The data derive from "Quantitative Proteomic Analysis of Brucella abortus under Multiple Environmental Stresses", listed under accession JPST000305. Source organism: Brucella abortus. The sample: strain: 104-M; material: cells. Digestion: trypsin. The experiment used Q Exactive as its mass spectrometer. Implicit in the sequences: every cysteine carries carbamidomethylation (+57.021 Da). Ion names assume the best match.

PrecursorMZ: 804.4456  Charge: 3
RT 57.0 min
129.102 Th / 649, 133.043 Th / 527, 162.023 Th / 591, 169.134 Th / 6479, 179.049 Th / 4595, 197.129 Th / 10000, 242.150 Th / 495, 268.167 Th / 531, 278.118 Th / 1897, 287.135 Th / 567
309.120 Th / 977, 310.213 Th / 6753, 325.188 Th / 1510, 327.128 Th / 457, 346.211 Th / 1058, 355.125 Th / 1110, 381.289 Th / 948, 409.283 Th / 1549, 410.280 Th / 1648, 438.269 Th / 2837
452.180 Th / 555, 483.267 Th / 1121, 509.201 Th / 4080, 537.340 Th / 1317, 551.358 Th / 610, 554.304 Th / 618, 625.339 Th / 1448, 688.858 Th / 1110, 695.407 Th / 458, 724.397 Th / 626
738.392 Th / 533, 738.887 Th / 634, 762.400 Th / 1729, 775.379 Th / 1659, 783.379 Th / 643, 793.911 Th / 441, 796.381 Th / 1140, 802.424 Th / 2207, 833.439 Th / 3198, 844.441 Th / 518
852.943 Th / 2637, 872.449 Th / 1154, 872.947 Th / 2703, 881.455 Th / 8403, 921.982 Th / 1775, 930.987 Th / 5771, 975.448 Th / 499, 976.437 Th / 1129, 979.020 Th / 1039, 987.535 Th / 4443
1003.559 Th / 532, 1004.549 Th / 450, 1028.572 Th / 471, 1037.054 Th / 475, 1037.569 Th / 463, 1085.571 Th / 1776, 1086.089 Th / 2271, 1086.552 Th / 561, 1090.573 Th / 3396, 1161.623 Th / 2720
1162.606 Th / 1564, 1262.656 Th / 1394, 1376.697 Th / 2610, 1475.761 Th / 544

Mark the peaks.
346.211  y3 +AQK
483.267  y4 +H
554.304  y5 +A
625.339  y6 +A
762.400  y7 +H
833.439  y8 +A
1003.559  y10 +AV
1090.573  y11 +S
1161.623  y12 +A
1262.656  y13 +T
1376.697  y14 +N
688.858  y14^2
1475.761  y15 +V
738.392  y15^2
802.424  y17^2 +GA
852.943  y18^2 +T
881.455  y19^2 +G
930.987  y20^2 +V
987.535  y21^2 +I
1037.054  y22^2 +V
1085.571  y23^2 +P
242.150  b3 +AGI
438.269  b5 +PV
551.358  b6 +I
129.102  y1-18
793.911  y17-17^2
844.441  y18-17^2
872.449  y19-18^2
872.947  y19-17^2
921.982  y20-18^2
979.020  y21-17^2
169.134  PV-28 internal
197.129  PV internal
268.167  GIP internal
287.135  NTA internal
310.213  IPV internal
409.283  PVIV internal

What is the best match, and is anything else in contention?
1. AGIPVIVGTGAVNTASAVAHAAHAQK (confidence 99%)